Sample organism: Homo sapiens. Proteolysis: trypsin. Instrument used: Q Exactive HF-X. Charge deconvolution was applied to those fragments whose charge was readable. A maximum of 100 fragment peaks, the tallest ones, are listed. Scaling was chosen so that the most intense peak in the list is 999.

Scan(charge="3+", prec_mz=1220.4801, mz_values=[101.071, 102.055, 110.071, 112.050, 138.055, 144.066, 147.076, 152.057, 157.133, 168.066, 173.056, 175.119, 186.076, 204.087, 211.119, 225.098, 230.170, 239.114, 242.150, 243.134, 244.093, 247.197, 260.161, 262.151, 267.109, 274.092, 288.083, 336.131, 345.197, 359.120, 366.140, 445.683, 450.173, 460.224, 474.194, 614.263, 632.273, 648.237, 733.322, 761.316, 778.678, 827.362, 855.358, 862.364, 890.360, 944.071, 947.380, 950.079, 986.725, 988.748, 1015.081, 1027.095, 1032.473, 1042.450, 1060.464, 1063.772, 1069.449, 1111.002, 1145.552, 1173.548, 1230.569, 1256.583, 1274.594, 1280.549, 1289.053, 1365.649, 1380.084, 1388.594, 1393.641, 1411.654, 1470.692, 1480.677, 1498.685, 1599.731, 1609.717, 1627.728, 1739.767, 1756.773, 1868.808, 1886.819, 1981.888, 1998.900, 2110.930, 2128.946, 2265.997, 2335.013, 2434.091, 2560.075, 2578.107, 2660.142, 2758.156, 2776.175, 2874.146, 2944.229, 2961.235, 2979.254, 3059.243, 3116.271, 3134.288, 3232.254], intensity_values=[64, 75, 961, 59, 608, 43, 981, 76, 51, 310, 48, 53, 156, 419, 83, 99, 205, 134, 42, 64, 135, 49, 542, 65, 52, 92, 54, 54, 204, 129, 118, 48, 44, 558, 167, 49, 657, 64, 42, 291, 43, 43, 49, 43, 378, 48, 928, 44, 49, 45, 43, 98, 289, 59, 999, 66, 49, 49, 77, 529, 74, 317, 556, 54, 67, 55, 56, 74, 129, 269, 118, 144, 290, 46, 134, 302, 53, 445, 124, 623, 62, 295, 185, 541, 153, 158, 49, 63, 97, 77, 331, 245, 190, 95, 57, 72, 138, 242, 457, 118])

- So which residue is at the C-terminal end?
  Q, that is, glutamine.

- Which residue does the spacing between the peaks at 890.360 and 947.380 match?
  The spacing comes out at 57.020. That corresponds to glycine (G), residue mass 57.021.

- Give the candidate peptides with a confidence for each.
  1) [+229.1629]-DDGDEEGLLTHSEEELEHS[+79.9663]QDT[+79.9663]DADDGALQ, probability 0.99

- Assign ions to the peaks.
  147.076	y1
260.161	y2
345.197	b1
460.224	b2
632.273	b4
761.316	b5
890.360	b6
947.380	b7
1060.464	b8
1173.548	b9
1274.594	b10
1411.654	b11
1498.685	b12
1627.728	b13
1756.773	b14
1998.900	b16
2560.075	b20
242.150	y2-H2O
243.134	y2-NH3
614.263	b4-H2O
1042.450	b8-H2O
1256.583	b10-H2O
1393.641	b11-H2O
1480.677	b12-H2O
1609.717	b13-H2O
1289.053	b21-H3PO4 2+
733.322	a5
862.364	a6
1032.473	a8
1145.552	a9
1470.692	a12
1599.731	a13
173.056	int. DG
211.119	int. TH-CO
225.098	int. HS
239.114	int. TH
244.093	int. QD
267.109	int. EH
288.083	int. DGD
359.120	int. ADDG
101.071	immonium Q
102.055	immonium E
110.071	immonium H
230.170	intact tag

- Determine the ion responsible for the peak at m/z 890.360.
  Peak m/z 890.360 -> b6: the first 6 residues (DDGDEE), charge 1+.

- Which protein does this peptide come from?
  RNA-binding protein Raly (RALY, Q9UKM9), residues 277 to 306.

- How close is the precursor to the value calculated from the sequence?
  From the calculated m/z, 1220.4805, an error of -0.3 ppm follows.